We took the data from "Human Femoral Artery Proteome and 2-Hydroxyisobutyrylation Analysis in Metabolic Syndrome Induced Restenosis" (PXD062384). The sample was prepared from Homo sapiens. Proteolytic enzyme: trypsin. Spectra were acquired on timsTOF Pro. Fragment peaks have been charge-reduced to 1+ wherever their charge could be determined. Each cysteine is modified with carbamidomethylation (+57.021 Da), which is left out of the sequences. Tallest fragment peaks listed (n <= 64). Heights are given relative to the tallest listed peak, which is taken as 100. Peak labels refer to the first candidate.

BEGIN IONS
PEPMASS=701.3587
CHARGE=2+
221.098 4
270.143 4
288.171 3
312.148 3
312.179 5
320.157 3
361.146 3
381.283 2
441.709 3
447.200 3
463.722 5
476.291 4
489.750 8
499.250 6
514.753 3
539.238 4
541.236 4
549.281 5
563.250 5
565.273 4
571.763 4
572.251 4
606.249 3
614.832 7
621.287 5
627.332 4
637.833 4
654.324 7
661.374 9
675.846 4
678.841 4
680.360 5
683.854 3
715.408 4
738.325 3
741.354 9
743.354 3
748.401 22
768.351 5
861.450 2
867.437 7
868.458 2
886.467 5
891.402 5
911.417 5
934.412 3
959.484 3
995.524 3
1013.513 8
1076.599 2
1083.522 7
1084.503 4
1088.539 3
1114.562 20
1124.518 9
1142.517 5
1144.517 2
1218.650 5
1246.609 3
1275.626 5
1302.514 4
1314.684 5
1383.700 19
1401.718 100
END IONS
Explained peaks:
- y5, 661.374
- y6, 748.401
- y8, 1013.513
- y9, 1114.562
- y11, 1314.684
- b6, 654.324
- b7, 741.354
- b10, 1142.517
- b10++, 571.763
- y7-H2O, 867.437
- y8-H2O, 995.524
- y9-NH3++, 549.281
- b3-H2O, 270.143
- b5-H2O, 499.250
- b10-H2O, 1124.518
- b10-NH3++, 563.250
- prec, 1401.718
- int(QHSW), 539.238
Proposed sequence: SSLTQHSWQSLK
Confidence: 99%
Modifications: none; Formula: C61H96N18O20; Monoisotopic mass: 1400.7048 Da; Mass error: -1.4 ppm; Explained intensity: 54%; Cleavages seen: 6 of 11; Species: Homo sapiens; Measured neutral mass: 1400.703 Da; Residues the ladder does not order: S2-L3, Q5-H6, W8-S10, L11-K12